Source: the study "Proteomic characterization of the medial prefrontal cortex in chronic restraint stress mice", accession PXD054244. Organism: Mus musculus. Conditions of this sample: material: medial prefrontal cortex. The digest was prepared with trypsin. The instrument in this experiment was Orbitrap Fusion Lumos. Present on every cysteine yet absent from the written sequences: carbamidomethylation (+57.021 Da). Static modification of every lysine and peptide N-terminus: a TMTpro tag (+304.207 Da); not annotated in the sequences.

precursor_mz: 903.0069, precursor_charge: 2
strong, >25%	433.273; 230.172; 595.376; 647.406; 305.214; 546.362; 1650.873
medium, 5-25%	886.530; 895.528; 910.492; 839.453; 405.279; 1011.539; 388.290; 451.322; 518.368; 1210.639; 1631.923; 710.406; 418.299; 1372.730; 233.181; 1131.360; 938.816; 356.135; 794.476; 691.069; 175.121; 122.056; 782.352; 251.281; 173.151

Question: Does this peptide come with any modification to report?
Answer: No modifications to list.

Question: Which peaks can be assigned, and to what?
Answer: 451.32 is y1, 595.38 is y3, 710.41 is y4, 839.45 is y5, 910.49 is y6, 1011.54 is y7, 1372.73 is y10, 433.27 is b1, 546.36 is b2, 647.41 is b3, 794.48 is b4, 895.53 is b5, 1210.64 is b8, 405.28 is a1, 518.37 is a2, 305.21 is intact tag

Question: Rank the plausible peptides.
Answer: QLTFTAEDSGK
Assignment confidence: 99%

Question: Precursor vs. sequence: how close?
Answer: By calculation the m/z is 903.0005, which means an error of +7.1 ppm.